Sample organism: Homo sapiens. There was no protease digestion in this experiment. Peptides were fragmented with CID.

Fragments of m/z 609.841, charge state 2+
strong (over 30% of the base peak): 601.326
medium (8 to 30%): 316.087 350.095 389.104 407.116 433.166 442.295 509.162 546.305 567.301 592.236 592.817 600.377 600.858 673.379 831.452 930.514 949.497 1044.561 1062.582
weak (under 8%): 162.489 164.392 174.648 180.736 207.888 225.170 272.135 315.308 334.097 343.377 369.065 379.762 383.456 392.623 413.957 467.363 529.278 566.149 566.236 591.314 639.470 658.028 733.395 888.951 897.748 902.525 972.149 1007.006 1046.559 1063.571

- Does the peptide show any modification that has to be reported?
  Negative.

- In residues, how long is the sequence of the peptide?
  Number of residues: 9.

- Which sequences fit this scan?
  RLFEWVVNR (0.99)

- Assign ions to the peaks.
  272.135 = y2-NH3; 529.278 = b4-NH3; 546.305 = b4; 601.326 = p-NH3(2+); 673.379 = y5; 831.452 = b6; 902.525 = a7; 930.514 = b7; 949.497 = y7; 1044.561 = b8; 1062.582 = y8